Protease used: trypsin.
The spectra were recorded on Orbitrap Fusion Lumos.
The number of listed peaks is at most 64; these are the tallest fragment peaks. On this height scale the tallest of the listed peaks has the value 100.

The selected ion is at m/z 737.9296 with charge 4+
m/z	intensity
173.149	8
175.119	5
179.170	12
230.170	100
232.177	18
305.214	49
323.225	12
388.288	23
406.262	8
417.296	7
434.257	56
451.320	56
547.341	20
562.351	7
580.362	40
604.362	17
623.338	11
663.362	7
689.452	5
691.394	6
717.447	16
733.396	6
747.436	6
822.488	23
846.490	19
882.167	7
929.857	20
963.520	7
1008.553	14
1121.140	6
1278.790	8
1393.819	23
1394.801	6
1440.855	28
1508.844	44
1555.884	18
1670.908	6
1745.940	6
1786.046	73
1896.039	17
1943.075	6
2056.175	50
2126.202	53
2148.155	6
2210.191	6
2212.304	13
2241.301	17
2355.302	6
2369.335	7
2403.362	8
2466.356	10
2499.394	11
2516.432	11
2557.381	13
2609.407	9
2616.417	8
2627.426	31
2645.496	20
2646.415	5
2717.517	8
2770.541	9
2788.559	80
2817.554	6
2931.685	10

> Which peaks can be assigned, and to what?
- 305.214: whole tag
- 406.262: a1
- 434.257: b1
- 451.320: y1
- 547.341: b2
- 562.351: y2-H2O
- 580.362: y2
- 604.362: b3
- 663.362: int(K[+304.2071]DD)
- 689.452: a4
- 691.394: y3-H2O
- 717.447: b4
- 747.436: b12 3+
- 822.488: y4
- 846.490: b5
- 1008.553: y6
- 1278.790: b6
- 1393.819: b7
- 1440.855: y7
- 1508.844: b8
- 1555.884: y8
- 1670.908: y9
- 2056.175: b10
- 2369.335: b13

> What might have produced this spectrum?
[+304.2071]-ELGLEK[+304.2071]DDK[+304.2071]DAIEEK[+304.2071] [very high]